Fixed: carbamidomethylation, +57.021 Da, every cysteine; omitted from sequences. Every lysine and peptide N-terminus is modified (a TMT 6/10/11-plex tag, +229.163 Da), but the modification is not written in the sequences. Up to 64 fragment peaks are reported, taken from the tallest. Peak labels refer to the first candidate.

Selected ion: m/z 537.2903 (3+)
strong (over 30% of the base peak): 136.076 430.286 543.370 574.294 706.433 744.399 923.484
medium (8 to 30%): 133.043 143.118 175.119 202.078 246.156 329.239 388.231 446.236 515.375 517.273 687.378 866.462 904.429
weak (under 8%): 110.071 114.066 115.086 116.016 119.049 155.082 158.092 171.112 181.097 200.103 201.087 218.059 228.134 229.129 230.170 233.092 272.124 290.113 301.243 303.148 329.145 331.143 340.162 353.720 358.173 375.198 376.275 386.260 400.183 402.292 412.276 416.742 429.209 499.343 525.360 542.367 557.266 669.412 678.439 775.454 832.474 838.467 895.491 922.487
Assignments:
175.119	y1
246.156	y2
375.198	y3
446.236	y4
517.273	y5
574.294	y6
687.378	y7
744.399	y8
904.429	y9
329.239	b1
430.286	b2
543.370	b3
706.433	b4
866.462	b5
923.484	b6
158.092	y1-NH3
229.129	y2-NH3
358.173	y3-NH3
429.209	y4-NH3
557.266	y6-NH3
412.276	b2-H2O
525.360	b3-H2O
301.243	a1
402.292	a2
515.375	a3
678.439	a4
838.467	a5
895.491	a6
143.118	int. GI-CO
171.112	int. GI
200.103	int. GAA
201.087	int. AE
218.059	int. CG
228.134	int. GIG
272.124	int. AAE
329.145	int. GAAE
331.143	int. CGI
133.043	Imm-C(cam)
136.076	Imm-Y
230.170	whole tag
Match: VTLYCGIGAAEAR, 99%
PTMs: only the fixed ones | Chemical formula: C67[13C]4H117N18[15N]O21S | Monoisotopic mass: 1608.8497 Da | Error: -0.4 ppm | Share of listed intensity explained: 87% | Backbone bonds with an ion: 12 of 12 | Source protein: Ubiquinone-dependent pyruvate dehydrogenase (EU348_13655, A0A411DP70) | Residues: 202-214 | Order not shown by the fragments: none

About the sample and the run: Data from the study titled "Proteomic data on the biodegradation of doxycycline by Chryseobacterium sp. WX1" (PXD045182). The origin of the sample is Chryseobacterium sp. P567. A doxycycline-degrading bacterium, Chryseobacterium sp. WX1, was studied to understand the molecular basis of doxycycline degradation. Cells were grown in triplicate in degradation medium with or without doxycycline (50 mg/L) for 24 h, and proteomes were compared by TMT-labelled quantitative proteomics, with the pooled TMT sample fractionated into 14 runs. Recorded for this sample: strain: WX1; material: cells; time: 24 h; medium: doxycycline degradation medium. The proteins underwent trypsin digestion. Instrument used: Orbitrap Exploris 480. Fragmentation used: HCD.